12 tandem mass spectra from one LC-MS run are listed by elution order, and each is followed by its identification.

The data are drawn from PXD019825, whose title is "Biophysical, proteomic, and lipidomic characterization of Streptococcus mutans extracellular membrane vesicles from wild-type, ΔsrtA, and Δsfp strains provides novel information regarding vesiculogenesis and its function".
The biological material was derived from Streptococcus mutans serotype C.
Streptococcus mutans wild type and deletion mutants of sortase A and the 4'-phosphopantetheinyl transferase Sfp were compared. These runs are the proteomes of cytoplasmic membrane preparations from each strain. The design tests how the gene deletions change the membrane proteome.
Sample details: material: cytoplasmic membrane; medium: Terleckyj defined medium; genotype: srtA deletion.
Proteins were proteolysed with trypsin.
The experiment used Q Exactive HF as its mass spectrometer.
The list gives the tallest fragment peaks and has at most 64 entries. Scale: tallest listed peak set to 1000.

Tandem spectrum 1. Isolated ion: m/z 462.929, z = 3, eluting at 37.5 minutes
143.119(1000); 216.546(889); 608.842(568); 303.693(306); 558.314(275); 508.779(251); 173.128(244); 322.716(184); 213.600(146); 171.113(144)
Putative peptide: GLTVEQDTVLRR
Probability correct: 90%
Competing matches: -
Fragment matches: 143.119 -> a2; 171.113 -> b2; 322.716 -> y5 2+; 508.779 -> y8 2+; 558.314 -> y9 2+; 608.842 -> y10 2+

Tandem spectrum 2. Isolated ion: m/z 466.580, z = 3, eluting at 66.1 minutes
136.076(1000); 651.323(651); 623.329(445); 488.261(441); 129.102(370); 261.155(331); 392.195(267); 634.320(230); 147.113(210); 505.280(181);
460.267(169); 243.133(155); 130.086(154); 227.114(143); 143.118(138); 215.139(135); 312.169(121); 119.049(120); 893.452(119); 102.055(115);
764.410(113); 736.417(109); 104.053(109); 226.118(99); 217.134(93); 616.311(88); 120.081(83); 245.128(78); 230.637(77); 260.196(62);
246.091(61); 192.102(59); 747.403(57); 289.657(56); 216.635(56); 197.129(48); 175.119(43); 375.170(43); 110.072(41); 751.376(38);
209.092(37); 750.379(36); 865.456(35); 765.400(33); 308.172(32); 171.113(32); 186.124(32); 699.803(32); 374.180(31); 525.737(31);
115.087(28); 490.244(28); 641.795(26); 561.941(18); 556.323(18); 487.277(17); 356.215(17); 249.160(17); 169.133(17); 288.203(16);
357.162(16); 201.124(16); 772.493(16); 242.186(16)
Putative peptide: SRPFYLEIMNK
Probability correct: 99%
Competing matches: -
Fragment matches: 102.055 -> Imm-E; 104.053 -> Imm-M; 120.081 -> Imm-F; 129.102 -> y1-H2O; 130.086 -> y1-NH3; 136.076 -> Imm-Y; 147.113 -> y1; 215.139 -> int(LE-CO); 217.134 -> int(PF-CO); 227.114 -> b2-NH3; 243.133 -> int(LE); 245.128 -> int(PF); 246.091 -> int(MN); 261.155 -> y2; 356.215 -> int(LEI); 375.170 -> y3-NH3; 392.195 -> y3; 460.267 -> a4; 488.261 -> b4; 505.280 -> y4; 616.311 -> y5-H2O; 623.329 -> a5; 634.320 -> y5; 651.323 -> b5; 736.417 -> a6; 747.403 -> y6; 764.410 -> b6; 865.456 -> a7; 893.452 -> b7

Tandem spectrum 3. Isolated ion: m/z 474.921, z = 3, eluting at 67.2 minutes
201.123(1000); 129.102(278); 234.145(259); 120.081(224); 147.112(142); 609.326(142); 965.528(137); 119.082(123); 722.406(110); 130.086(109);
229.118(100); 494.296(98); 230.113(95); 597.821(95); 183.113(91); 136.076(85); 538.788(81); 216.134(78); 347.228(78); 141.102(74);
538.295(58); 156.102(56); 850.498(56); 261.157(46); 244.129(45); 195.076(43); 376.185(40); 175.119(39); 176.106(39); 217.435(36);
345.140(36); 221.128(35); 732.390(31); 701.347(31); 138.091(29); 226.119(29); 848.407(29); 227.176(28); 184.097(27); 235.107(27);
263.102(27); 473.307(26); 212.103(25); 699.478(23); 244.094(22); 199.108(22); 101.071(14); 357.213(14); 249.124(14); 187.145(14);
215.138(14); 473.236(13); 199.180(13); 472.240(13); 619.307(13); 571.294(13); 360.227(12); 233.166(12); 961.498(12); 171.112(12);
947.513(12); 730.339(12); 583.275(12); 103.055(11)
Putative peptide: DLTQDKIDFLSK
Probability correct: 99%
Competing matches: -
Fragment matches: 101.071 -> Imm-Q; 120.081 -> Imm-F; 129.102 -> y1-H2O; 130.086 -> y1-NH3; 147.112 -> y1; 187.145 -> int(LT-CO); 201.123 -> a2; 212.103 -> int(TQ-H2O); 215.138 -> int(LT); 216.134 -> y2-H2O; 229.118 -> b2; 230.113 -> int(TQ); 233.166 -> int(FL-CO); 234.145 -> y2; 235.107 -> int(DF-CO); 244.094 -> int(QD); 244.129 -> int(DK); 261.157 -> int(FL); 263.102 -> int(DF); 345.140 -> int(TQD); 347.228 -> y3; 357.213 -> int(DKI); 376.185 -> int(IDF); 472.240 -> int(DKID); 473.236 -> int(TQDK); 494.296 -> y4; 538.295 -> y9-H2O 2+; 538.788 -> y9-NH3 2+; 597.821 -> y10 2+; 609.326 -> y5; 701.347 -> b6; 722.406 -> y6; 850.498 -> y7; 947.513 -> y8-H2O; 965.528 -> y8

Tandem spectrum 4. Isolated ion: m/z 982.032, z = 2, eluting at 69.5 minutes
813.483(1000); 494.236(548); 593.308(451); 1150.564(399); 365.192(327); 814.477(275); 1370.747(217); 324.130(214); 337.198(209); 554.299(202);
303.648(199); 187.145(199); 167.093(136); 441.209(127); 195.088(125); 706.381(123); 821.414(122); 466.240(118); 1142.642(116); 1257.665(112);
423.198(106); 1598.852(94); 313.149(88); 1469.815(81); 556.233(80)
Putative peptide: AVGHEVIDTLDPSQQIIK
Probability correct: 90%
Competing matches: -
Fragment matches: 167.093 -> int(GH-CO); 195.088 -> int(GH); 313.149 -> int(PSQ); 324.130 -> int(GHE); 337.198 -> a4; 365.192 -> b4; 423.198 -> int(VGHE); 441.209 -> int(PSQQ); 466.240 -> a5; 494.236 -> b5; 593.308 -> b6; 706.381 -> b7; 813.483 -> y7; 821.414 -> b8; 1142.642 -> y10; 1150.564 -> b11; 1257.665 -> y11; 1370.747 -> y12; 1469.815 -> y13; 1598.852 -> y14

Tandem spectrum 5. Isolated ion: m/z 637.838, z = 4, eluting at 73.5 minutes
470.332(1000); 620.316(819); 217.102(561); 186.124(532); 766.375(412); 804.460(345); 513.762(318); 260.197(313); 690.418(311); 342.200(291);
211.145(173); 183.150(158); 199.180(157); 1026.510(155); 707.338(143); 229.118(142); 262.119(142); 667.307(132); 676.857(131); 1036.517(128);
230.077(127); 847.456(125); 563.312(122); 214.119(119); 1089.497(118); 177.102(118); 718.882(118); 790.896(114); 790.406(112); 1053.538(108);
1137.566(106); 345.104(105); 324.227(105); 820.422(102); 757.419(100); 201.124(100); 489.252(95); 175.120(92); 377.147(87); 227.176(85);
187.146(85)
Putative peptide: NVIYRHENVNLTSGFNGYPLLK
Probability correct: 90%
Competing matches: -
Fragment matches: 183.150 -> int(PL-CO); 186.124 -> a2; 187.146 -> y3 2+; 199.180 -> int(LL-CO); 211.145 -> int(PL); 214.119 -> b2; 227.176 -> int(LL); 260.197 -> y2; 262.119 -> int(FN); 324.227 -> int(PLL); 470.332 -> y4; 513.762 -> b8 2+; 620.316 -> b10 2+; 676.857 -> b11 2+; 690.418 -> y6; 790.406 -> b14-H2O 2+; 790.896 -> b14-NH3 2+; 804.460 -> y7; 1026.510 -> b8

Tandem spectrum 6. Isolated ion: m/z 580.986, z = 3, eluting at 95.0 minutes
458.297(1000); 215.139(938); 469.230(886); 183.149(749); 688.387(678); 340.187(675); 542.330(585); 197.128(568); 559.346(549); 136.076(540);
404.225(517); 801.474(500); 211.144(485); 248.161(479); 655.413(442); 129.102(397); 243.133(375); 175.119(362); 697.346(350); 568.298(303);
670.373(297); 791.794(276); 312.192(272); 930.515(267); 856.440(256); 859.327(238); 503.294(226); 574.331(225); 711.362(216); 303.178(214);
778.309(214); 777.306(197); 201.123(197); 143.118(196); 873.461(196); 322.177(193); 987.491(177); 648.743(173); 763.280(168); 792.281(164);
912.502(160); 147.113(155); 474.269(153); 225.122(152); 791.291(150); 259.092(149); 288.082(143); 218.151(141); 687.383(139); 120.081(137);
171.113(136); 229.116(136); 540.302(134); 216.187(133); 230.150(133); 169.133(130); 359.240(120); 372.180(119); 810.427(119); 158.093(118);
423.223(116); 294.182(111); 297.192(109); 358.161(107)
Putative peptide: DGDLLKVDMVLGGPIAK
Probability correct: 90%
Competing matches: -
Fragment matches: 129.102 -> y1-H2O; 147.113 -> y1; 201.123 -> y2-NH3; 218.151 -> y2; 288.082 -> b3; 542.330 -> y6; 655.413 -> y7; 856.440 -> b8; 987.491 -> b9
Probable second peptide in the scan: ELPLEEVEIETPITK [z=3] - 243.133 -> b2; 248.161 -> y2; 340.187 -> b3; 458.297 -> y4; 559.346 -> y5; 688.387 -> y6; 801.474 -> y7; 810.427 -> b7; 930.515 -> y8

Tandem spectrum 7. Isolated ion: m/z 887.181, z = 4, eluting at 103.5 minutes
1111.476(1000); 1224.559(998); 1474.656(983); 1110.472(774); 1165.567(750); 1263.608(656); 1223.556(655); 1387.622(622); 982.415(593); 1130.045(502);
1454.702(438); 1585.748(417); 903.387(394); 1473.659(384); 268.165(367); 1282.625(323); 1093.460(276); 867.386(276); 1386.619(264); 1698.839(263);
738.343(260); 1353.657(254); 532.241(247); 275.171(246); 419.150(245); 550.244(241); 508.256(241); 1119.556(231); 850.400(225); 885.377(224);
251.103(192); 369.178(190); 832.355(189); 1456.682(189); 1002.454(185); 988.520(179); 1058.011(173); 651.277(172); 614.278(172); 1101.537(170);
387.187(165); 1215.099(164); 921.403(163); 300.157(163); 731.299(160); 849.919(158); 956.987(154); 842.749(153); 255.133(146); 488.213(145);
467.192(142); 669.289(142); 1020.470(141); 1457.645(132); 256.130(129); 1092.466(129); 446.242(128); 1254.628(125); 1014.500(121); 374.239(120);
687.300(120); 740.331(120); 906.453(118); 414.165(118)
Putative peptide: TATYSYYAVPVAGSSDTLLMTAYMTNRNEVAGK
Probability correct: 99%
Competing matches: -
Fragment matches: 251.103 -> int(YS); 256.130 -> b3-H2O; 268.165 -> int(AVP); 275.171 -> y3; 300.157 -> y6-H2O 2+; 374.239 -> y4; 414.165 -> int(YSY); 669.289 -> b6-H2O; 687.300 -> b6; 832.355 -> b7-H2O; 842.749 -> y24 3+; 849.919 -> y15 2+; 903.387 -> b8-H2O; 906.453 -> y16 2+; 921.403 -> b8; 956.987 -> y17 2+; 988.520 -> y9; 1002.454 -> b9-H2O; 1014.500 -> y18 2+; 1020.470 -> b9; 1058.011 -> y19 2+; 1101.537 -> y20 2+; 1119.556 -> y10; 1130.045 -> y21 2+; 1165.567 -> y22 2+; 1215.099 -> y23 2+; 1254.628 -> y24-H2O 2+; 1263.608 -> y24 2+; 1282.625 -> y11; 1353.657 -> y12; 1454.702 -> y13; 1456.682 -> b27-NH3 2+; 1585.748 -> y14; 1698.839 -> y15

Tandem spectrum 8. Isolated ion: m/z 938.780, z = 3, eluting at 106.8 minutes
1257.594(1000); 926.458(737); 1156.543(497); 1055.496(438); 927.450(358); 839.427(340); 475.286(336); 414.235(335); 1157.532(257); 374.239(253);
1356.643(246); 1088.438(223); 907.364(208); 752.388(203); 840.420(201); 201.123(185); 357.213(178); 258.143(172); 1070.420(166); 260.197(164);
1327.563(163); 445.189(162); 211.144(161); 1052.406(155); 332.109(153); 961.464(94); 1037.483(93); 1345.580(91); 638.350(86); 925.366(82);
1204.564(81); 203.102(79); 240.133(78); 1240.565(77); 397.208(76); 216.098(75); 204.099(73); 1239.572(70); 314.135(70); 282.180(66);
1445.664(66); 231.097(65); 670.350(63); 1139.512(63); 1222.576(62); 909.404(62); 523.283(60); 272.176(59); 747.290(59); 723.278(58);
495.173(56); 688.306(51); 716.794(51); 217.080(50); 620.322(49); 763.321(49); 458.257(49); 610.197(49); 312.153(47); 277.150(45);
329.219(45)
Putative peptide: LSEDYDTTYISGLVTTESSNYTNLK
Probability correct: 99%
Competing matches: -
Fragment matches: 201.123 -> b2; 203.102 -> int(TT); 216.098 -> int(TN); 217.080 -> int(SE); 231.097 -> int(TE); 240.133 -> int(ISG-H2O); 258.143 -> int(ISG); 260.197 -> y2; 312.153 -> b3-H2O; 332.109 -> int(SED); 357.213 -> y3-NH3; 374.239 -> y3; 445.189 -> b4; 458.257 -> y4-NH3; 475.286 -> y4; 495.173 -> int(SEDY); 638.350 -> y5; 723.278 -> b6; 752.388 -> y6; 839.427 -> y7; 907.364 -> b8-H2O; 925.366 -> b8; 926.458 -> y8; 1037.483 -> y9-H2O; 1055.496 -> y9; 1070.420 -> b9-H2O; 1088.438 -> b9; 1139.512 -> y10-NH3; 1156.543 -> y10; 1239.572 -> y11-H2O; 1240.565 -> y11-NH3; 1257.594 -> y11; 1327.563 -> b12-H2O; 1345.580 -> b12; 1356.643 -> y12

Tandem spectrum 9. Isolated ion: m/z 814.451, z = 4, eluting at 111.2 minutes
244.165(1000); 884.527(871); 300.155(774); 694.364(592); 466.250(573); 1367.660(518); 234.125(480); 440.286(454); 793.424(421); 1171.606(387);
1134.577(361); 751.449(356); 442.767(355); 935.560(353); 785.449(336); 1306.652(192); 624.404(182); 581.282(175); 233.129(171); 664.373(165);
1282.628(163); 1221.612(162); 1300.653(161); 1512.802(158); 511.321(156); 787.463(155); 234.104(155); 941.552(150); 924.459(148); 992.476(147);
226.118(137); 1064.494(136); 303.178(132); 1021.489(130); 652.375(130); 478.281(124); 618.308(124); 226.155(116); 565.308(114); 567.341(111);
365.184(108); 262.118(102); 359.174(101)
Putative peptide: ALDVQEAAQHLPLDKILVETDAPYLAPVPK
Probability correct: 90%
Competing matches: -
Fragment matches: 226.155 -> y2-H2O; 244.165 -> y2; 300.155 -> b3; 440.286 -> y4; 442.767 -> y8 2+; 478.281 -> y9 2+; 511.321 -> y5; 624.404 -> y6; 652.375 -> b18 3+; 787.463 -> y7; 884.527 -> y8; 1300.653 -> y12; 1512.802 -> y14

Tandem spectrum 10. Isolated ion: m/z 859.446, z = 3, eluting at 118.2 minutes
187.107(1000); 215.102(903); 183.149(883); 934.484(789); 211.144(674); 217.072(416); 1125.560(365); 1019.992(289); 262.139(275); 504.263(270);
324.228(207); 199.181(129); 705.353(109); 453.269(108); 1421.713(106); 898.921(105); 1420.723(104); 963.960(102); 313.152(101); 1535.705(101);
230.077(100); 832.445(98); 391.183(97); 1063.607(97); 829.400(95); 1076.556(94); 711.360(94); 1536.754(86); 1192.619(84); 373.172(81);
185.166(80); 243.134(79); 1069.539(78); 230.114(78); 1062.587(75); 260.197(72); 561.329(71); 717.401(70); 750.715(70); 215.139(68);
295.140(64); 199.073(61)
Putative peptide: DVLPIIENFDTQEKPFSVLEDK
Probability correct: 90%
Competing matches: -
Fragment matches: 183.149 -> int(LP-CO); 187.107 -> a2; 211.144 -> int(LP); 215.102 -> b2; 215.139 -> int(IE-CO); 230.114 -> int(TQ); 243.134 -> int(IE); 262.139 -> y2; 324.228 -> int(LPI); 373.172 -> y3-H2O; 391.183 -> y3; 453.269 -> int(PIIE); 504.263 -> y4; 898.921 -> y15 2+; 934.484 -> y8; 1019.992 -> y17 2+; 1062.587 -> y9; 1076.556 -> y18 2+; 1420.723 -> y12

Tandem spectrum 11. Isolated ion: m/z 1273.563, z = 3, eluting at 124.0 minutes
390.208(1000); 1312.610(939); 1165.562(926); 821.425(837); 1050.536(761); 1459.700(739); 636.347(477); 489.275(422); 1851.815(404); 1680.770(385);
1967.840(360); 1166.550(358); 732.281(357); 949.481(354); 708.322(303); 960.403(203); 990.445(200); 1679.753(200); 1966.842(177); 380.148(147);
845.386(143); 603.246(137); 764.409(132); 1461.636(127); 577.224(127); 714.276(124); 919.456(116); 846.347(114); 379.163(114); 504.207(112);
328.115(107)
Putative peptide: SEYSQIGGSVPDDGFAEIDGDGYFFDTQGQFVTNR
Probability correct: 90%
Competing matches: -
Fragment matches: 328.115 -> int(PDD); 379.163 -> int(YSQ); 380.148 -> b3; 390.208 -> y3; 489.275 -> y4; 577.224 -> b5-H2O; 636.347 -> y5; 708.322 -> b6; 764.409 -> y6; 821.425 -> y7; 949.481 -> y8; 990.445 -> b10-H2O; 1050.536 -> y9; 1165.562 -> y10; 1312.610 -> y11; 1459.700 -> y12; 1679.753 -> y14; 1680.770 -> y14 iso1; 1851.815 -> y16; 1966.842 -> y17; 1967.840 -> b19

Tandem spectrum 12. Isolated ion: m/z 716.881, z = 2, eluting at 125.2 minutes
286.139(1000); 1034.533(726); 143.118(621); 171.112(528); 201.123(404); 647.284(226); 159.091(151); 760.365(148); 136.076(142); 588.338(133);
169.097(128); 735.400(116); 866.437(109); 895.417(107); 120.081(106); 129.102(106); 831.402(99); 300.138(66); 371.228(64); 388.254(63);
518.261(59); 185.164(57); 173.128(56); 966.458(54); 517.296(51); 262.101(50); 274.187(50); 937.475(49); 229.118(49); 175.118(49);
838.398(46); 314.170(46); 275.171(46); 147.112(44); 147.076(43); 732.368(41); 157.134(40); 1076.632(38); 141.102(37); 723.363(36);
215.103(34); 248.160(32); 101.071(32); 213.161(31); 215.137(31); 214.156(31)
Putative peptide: GIDIPAMFAELAGK
Probability correct: 99%
Competing matches: -
Fragment matches: 120.081 -> Imm-F; 129.102 -> y1-H2O; 141.102 -> int(PA-CO); 143.118 -> a2; 147.112 -> y1; 169.097 -> int(PA); 171.112 -> b2; 201.123 -> int(ID-CO); 229.118 -> int(ID); 275.171 -> y3; 286.139 -> b3; 300.138 -> int(PAM); 314.170 -> int(AEL); 371.228 -> y4-NH3; 388.254 -> y4; 517.296 -> y5; 588.338 -> y6; 647.284 -> int(PAMFAE); 735.400 -> y7; 866.437 -> y8; 937.475 -> y9; 1034.533 -> y10